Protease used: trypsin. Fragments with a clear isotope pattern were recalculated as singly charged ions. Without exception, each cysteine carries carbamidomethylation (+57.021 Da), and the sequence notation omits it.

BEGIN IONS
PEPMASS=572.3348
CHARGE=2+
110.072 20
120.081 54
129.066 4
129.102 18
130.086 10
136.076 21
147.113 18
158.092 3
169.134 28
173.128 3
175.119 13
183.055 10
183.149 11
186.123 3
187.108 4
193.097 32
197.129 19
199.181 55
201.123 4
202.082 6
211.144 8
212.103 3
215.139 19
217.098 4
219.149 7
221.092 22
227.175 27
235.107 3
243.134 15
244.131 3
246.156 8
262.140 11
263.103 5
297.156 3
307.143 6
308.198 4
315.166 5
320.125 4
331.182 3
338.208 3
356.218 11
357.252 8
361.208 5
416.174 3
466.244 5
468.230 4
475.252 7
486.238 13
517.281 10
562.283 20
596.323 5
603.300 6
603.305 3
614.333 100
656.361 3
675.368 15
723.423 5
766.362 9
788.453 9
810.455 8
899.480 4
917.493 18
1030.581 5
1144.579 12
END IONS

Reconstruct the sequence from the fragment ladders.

The 2+ precursor ion, m/z 572.3348, has neutral mass 1142.655 Da.

y ions: C-terminus first, starting mass water plus a proton (19.018):
y1 147.113: +128.095 = K
y2 262.140: +115.027 = D
y3 361.208: +99.068 = V
y4 475.252: +114.044 = N
y5 562.283: +87.031 = S
y6 675.368: +113.085 = L/I
y7 788.453: +113.085 = L/I
y8 917.493: +129.040 = E
y9 1030.581: +113.088 = L/I
The last y ion falls 113.08 short of MH+, which corresponds to L/I

We read the b series from the N-terminus, starting from a proton (1.007):
b2 227.175: +226.168 = perhaps L/I + L/I
b3 356.218: +129.043 = E

The peptide that matches is ILEIISNVDK, with a calculated mass of 1142.655 Da. Telling L from I takes more than these masses.

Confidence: 0.99
What each peak is: 129.102 [y(1)-H2O]; 130.086 [y(1)-NH3]; 147.113 [y(1)]; 199.181 [a(2)]; 227.175 [b(2)]; 244.131 [y(2)-H2O]; 262.140 [y(2)]; 297.156 [int. ISN-H2O]; 315.166 [int. ISN]; 338.208 [b(3)-H2O]; 356.218 [b(3)]; 361.208 [y(3)]; 416.174 [int. SNVD]; 475.252 [y(4)]; 562.283 [y(5)]; 675.368 [y(6)]; 788.453 [y(7)]; 899.480 [y(8)-H2O]; 917.493 [y(8)]; 1030.581 [y(9)]